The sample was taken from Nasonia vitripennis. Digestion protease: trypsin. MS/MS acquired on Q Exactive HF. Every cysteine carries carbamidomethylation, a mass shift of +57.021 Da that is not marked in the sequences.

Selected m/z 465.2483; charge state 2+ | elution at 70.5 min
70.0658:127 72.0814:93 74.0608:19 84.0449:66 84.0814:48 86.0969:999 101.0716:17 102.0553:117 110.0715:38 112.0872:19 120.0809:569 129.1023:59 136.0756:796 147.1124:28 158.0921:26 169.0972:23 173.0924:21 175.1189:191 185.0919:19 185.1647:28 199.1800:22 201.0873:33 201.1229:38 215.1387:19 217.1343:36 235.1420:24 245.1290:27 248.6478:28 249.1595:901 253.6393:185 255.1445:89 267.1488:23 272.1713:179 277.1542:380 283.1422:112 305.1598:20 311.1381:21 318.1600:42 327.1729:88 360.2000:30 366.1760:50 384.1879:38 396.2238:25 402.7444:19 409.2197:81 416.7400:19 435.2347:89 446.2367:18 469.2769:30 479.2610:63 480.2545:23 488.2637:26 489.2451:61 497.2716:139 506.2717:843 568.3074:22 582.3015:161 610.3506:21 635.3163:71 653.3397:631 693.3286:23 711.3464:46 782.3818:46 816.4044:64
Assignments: 70.07 [imm(P)], 86.10 [imm(L/I)], 112.09 [imm(R-NH3)], 120.08 [imm(F)], 136.08 [imm(Y)], 158.09 [y1-NH3], 175.12 [y1], 185.09 [PS internal], 245.13 [y4-NH3(2+)], 249.16 [a2], 253.64 [y4(2+)], 277.15 [b2], 283.14 [YF-CO internal], 305.16 [y2-NH3], 311.14 [YF internal], 327.17 [y5(2+)], 396.22 [a3], 409.22 [y3], 488.26 [y4-H2O], 489.25 [y4-NH3], 506.27 [y4], 653.34 [y5], 816.40 [y6]
Leading candidate: LYFPSFR
Certainty: 0.99
Modifications: none
Elemental formula: C47H64N10O10
Theoretical neutral mass: 928.4807 Da
Share of listed intensity explained: 76%
Backbone bonds with an ion: 5 of 6
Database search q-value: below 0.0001
Neutral mass: 928.482 Da
Stretches of unproven order: S5-F6